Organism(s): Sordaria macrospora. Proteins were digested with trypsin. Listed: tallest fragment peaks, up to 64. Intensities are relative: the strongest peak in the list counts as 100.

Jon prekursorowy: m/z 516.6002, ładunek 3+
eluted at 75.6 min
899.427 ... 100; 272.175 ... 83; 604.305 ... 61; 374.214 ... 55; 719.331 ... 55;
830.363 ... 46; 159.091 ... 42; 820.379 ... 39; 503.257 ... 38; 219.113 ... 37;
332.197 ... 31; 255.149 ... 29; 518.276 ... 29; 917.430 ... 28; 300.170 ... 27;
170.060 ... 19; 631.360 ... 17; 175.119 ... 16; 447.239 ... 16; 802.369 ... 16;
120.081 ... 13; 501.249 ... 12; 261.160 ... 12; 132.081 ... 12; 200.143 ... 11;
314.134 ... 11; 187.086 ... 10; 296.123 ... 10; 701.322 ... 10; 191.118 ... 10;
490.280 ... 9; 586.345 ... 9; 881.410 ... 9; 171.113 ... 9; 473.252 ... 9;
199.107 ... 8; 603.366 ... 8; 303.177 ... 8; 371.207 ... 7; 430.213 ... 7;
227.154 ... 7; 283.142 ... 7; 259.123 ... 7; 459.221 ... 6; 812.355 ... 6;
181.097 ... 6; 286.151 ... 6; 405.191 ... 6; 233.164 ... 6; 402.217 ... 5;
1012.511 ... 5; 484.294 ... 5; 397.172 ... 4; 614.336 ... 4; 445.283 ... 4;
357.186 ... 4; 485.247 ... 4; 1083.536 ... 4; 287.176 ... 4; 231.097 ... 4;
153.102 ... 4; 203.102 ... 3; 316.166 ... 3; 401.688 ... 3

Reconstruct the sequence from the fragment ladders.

Since the precursor at m/z 516.6002 has charge 3+, its neutral mass is 1546.779 Da.

y fragments, read from the C-terminus, starting with one water and one proton (19.018):
y1 175.119: +156.101 = R
y2 303.177: +128.058 = Q
y3 374.214: +71.037 = A
y4 503.257: +129.043 = E
y5 604.305: +101.048 = T
y6 719.331: +115.026 = D
y7 820.379: +101.048 = T
y8 917.430: +97.051 = P
Last y -> MH+ (whole peptide): 630.36 = a gap that this step does not resolve

Take a proton (1.007) as the start and read the b series from the N-terminus:
b2 300.170: +299.163 = a gap consistent with L/I + W
b3 447.239: +147.069 = F
b4 518.276: +71.037 = A
b5 631.360: +113.084 = L/I

Partial sequence: {299.163}FALPTDTEAQR. I and L are not distinguished.

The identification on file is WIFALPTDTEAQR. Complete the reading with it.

WI weighs 299.163, for the gap of 299.163.
Calculated mass 1546.778 Da; observed 1546.779 Da.

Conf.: confident
Labelled peaks: 120.081 Imm-F, 159.091 Imm-W, 171.113 PT-CO internal, 175.119 y1, 181.097 PT-H2O internal, 191.118 FA-CO internal, 199.107 PT internal, 203.102 TE-CO internal, 219.113 FA internal, 231.097 TE internal, 233.164 IF-CO internal, 261.160 IF internal, 272.175 a2, 286.151 y2-NH3, 296.123 PTD-H2O internal, 300.170 b2, 303.177 y2, 314.134 PTD internal, 332.197 IFA internal, 357.186 y3-NH3, 374.214 y3, 401.688 y7-H2O^2, 445.283 IFAL internal, 447.239 b3, 459.221 y8^2, 485.247 y4-H2O, 490.280 a4, 503.257 y4, 518.276 b4, 603.366 a5, 604.305 y5, 631.360 b5, 701.322 y6-H2O, 719.331 y6, 802.369 y7-H2O, 820.379 y7, 899.427 y8-H2O, 917.430 y8, 1012.511 y9-H2O, 1083.536 y10-H2O